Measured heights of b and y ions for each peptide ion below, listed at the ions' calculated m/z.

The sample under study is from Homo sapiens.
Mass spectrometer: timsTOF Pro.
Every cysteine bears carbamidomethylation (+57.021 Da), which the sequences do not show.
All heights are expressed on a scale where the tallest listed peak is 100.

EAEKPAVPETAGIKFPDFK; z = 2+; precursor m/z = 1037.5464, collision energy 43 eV
294.181 : 100 y2
626.314 : 40 b6
725.383 : 77 b7
1349.710 : 39 y12
1616.868 : 49 y15

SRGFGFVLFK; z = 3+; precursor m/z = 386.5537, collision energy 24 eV
294.181 : 24 y2
301.162 : 38 b3
407.265 : 43 y3
448.230 : 4 b4
505.252 : 100 b5
506.274 : 5 b9(2+)
506.334 : 23 y4
652.320 : 51 b6
653.402 : 37 y5
751.389 : 34 b7

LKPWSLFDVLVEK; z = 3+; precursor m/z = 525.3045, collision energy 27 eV
276.155 : 84 y2
375.224 : 32 y3
425.239 : 24 y7(2+)
488.308 : 65 y4
494.269 : 100 b8(2+)
587.376 : 84 y5
612.350 : 62 b5
702.403 : 94 y6
725.434 : 62 b6
849.472 : 58 y7
987.530 : 64 b8
1049.588 : 74 y9

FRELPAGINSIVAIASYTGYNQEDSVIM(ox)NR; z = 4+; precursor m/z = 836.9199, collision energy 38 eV
289.162 : 30 y2
433.219 : 29 b3
436.197 : 51 y3
442.753 : 76 b8(2+)
499.775 : 45 b9(2+)
543.291 : 100 b10(2+)
546.303 : 33 b4
549.281 : 53 y4
599.833 : 52 b11(2+)
643.356 : 28 b5
648.350 : 40 y5
649.367 : 37 b12(2+)
684.885 : 19 b13(2+)
714.393 : 15 b6
735.382 : 42 y6
771.415 : 28 b7
771.846 : 36 y13(2+)
776.946 : 27 b15(2+)
820.462 : 53 b16(2+)
850.409 : 46 y7
853.378 : 27 y14(2+)
884.499 : 33 b8
896.894 : 41 y15(2+)
979.451 : 30 y8
998.542 : 33 b9
1062.560 : 53 b20(2+)
1085.574 : 19 b10
1107.510 : 13 y9
1221.553 : 12 y10
1368.763 : 12 b13
1384.616 : 8 y11
1441.638 : 33 y12

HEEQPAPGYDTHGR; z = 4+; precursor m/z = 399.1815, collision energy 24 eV
232.140 : 11 y2
267.109 : 23 b2
369.199 : 27 y3
374.672 : 21 y6(2+)
395.180 : 9 b7(2+)
396.151 : 44 b3
403.183 : 54 y7(2+)
451.709 : 99 y8(2+)
470.247 : 100 y4
524.210 : 94 b4
585.274 : 60 y5
621.263 : 18 b5
748.337 : 43 y6
789.353 : 8 b7
805.359 : 65 y7
902.411 : 10 y8

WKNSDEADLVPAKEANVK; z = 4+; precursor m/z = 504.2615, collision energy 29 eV
315.182 : 52 b2
380.222 : 63 y7(2+)
380.667 : 46 b6(2+)
428.748 : 71 y8(2+)
431.261 : 12 y4
478.282 : 92 y9(2+)
516.257 : 52 b4
560.304 : 51 y5
592.338 : 66 y11(2+)
628.301 : 46 b11(2+)
631.283 : 34 b5
688.399 : 51 y6
759.436 : 41 y7
760.326 : 40 b6
856.489 : 100 y8
914.476 : 49 y17(2+)
946.390 : 36 b8
955.557 : 20 y9

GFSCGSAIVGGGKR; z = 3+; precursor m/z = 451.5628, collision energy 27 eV
360.235 : 50 y3
417.257 : 67 y4
452.160 : 8 b4
474.278 : 100 y5
531.280 : 46 y11(2+)
573.347 : 65 y6
667.250 : 16 b7
686.431 : 42 y7
757.468 : 60 y8
844.500 : 42 y9
901.521 : 14 y10

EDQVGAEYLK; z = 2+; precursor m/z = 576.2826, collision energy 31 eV
245.077 : 36 b2
260.197 : 20 y2
373.135 : 51 b3
423.260 : 18 y3
472.204 : 16 b4
552.303 : 33 y4
623.340 : 27 y5
680.361 : 100 y6
779.430 : 16 y7
892.368 : 21 b8
907.488 : 17 y8
1005.452 : 14 b9

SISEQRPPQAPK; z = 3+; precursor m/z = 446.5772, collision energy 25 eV
244.166 : 16 y2
315.203 : 19 y3
448.235 : 45 b8(2+)
461.267 : 16 y8(2+)
525.788 : 24 y9(2+)
569.304 : 100 y10(2+)
625.846 : 32 y11(2+)
637.367 : 35 y6
793.468 : 4 y7
895.463 : 20 b8
921.526 : 14 y8